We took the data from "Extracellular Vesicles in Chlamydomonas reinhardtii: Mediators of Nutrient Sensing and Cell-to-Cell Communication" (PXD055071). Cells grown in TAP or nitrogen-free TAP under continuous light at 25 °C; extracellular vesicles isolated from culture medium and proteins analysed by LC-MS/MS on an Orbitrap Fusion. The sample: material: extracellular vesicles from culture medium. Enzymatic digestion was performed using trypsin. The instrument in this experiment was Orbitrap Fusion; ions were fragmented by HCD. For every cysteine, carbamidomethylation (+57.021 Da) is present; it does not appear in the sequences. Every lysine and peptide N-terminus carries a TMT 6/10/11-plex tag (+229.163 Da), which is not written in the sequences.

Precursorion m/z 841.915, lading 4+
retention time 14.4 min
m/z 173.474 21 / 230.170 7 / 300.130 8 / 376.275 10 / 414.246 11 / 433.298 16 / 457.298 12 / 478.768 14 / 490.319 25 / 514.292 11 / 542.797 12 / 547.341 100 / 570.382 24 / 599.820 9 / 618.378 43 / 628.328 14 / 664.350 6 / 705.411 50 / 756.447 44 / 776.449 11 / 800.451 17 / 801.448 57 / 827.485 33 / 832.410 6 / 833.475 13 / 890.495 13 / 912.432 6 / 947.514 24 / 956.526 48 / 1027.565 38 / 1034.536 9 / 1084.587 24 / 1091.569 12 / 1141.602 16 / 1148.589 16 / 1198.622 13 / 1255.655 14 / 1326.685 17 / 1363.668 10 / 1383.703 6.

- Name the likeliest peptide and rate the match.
  QVLGEAEAGGGGAGSAGTGSASGGTGGSGGGASAGGGK
Match confidence: fairly high
Close rivals: -

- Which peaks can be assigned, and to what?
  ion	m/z
y1	376.275
y2	433.298
y3	490.319
y4	547.341
y5	618.378
y6	705.411
y7	776.449
y8	833.475
y9	890.495
y10	947.514
y11	1034.536
y12	1091.569
y13	1148.589
y16	1363.668
y22²⁺	912.432
b2	457.298
b3	570.382
b5	756.447
b6	827.485
b7	956.526
b8	1027.565
b9	1084.587
b10	1141.602
b11	1198.622
b12	1255.655
b13	1326.685
b14	1383.703
cleaved tag	230.170

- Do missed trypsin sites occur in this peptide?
  No.

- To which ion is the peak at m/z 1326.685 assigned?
  Ion b13 is the peak at m/z 1326.685: the first 13 residues (QVLGEAEAGGGGA), charge 1+.

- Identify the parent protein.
  Uncharacterized protein (CHLRE_12g490600v5, A8ILP7), residues 100 to 137.

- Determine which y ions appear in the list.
  y1, y2, y3, y4, y5, y6, y7, y8, y9, y10, y11, y12, y13, y16 and y22.